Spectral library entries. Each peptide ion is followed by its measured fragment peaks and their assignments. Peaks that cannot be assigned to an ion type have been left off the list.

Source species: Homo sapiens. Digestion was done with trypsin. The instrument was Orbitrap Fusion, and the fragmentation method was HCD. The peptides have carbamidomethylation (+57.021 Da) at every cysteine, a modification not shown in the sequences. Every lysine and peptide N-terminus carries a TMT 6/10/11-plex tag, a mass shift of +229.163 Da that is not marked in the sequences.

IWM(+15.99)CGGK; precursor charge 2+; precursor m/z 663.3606
230.170 52 whole tag
315.259 12 a1
343.254 20 b1
376.275 29 y1
490.319 4 y3
501.339 6 a2
529.334 4 b2
631.360 100 precursor-64(2+)
650.352 4 y4
733.388 7 y5-64
919.467 15 y6-64
Probability: 98%

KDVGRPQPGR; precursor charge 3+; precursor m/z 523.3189
112.087 2 imm(R-17)
157.108 2 y1-18
175.119 11 y1
230.170 5 whole tag
312.167 2 y3-17
329.193 3 y3
351.731 7 b2(2+)
433.752 88 y8(2+)
491.266 2 y9(2+)
499.317 3 b5-17(2+)
507.828 13 b5(2+)
517.315 18 precursor-18(3+)
517.646 100 precursor-17(3+)
554.305 21 y5
587.430 2 b1
611.872 4 b7-17(2+)
620.383 3 b7(2+)
702.456 55 b2
849.464 2 y8-17
866.499 3 y8
Probability: 99%

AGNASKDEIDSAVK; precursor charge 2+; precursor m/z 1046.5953
230.170 59 whole tag
301.207 9 b1
376.275 58 y1
472.272 11 b3
475.343 20 y2
515.314 4 a4
543.308 10 b4
546.382 8 y3
630.341 5 b5
633.413 100 y4
730.394 25 b10(2+)
748.441 19 y5
773.911 5 b11(2+)
775.447 9 y10(2+)
800.425 7 b12-18(2+)
809.428 14 b12(2+)
810.963 6 y11(2+)
858.962 20 b13(2+)
861.526 13 y6
867.985 6 y12(2+)
896.495 17 y13(2+)
972.557 7 y7-18
987.602 10 b6
990.568 32 y7
1037.591 60 precursor-18(2+)
1102.626 65 b7
1105.595 12 y8
1231.667 21 b8
1344.751 16 b9
1459.778 83 b10
1462.853 7 y9
1546.812 7 b11
1549.890 8 y10
1589.863 6 a12
1617.848 20 b12
1620.923 5 y11
1716.921 21 b13
1791.972 6 y13
Probability: 99%